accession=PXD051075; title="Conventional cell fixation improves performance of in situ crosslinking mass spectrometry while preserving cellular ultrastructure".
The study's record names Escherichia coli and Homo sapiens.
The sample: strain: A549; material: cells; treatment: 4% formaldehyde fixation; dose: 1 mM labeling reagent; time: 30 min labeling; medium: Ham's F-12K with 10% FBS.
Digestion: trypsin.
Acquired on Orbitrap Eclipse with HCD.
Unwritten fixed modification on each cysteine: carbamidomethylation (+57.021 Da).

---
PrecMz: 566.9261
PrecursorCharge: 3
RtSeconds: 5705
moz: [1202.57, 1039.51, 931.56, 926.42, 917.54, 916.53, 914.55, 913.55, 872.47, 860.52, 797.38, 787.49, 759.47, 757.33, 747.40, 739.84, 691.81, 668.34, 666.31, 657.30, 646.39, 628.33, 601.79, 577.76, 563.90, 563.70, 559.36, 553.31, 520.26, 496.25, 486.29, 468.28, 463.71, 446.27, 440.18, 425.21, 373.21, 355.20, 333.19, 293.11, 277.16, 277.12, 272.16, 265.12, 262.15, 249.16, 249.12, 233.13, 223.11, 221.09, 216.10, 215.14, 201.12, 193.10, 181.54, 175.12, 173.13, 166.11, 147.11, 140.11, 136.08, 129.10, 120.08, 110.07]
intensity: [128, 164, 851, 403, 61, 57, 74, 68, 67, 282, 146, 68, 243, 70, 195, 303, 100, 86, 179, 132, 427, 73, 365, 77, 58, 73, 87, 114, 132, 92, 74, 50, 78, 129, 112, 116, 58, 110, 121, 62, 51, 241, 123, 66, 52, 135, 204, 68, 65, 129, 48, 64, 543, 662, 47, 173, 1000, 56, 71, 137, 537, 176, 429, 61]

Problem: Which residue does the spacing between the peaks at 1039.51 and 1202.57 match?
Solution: The gap amounts to 163.06; the matching residue is tyrosine (Y) at residue mass 163.06.

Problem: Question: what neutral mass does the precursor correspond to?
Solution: Computed: 1697.756 Da. Method: (m/z − 1.00728) × 3.

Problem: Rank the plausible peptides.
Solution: GYFEYIEEN(deam)KYSR (near certain, 99%)

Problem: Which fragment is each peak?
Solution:
175.12  y1
262.15  y2
425.21  y3
553.31  y4
277.16  y4++
668.34  y5
797.38  y6
926.42  y7
463.71  y7++
1039.51  y8
520.26  y8++
1202.57  y9
601.79  y9++
666.31  y10++
739.84  y11++
221.09  b2
657.30  y10-H2O++
193.10  a2
440.18  internal-YFE
120.08  immonium F
136.08  immonium Y

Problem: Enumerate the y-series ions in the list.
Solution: y1, y2, y3, y4, y5, y6, y7, y8, y9, y10 and y11.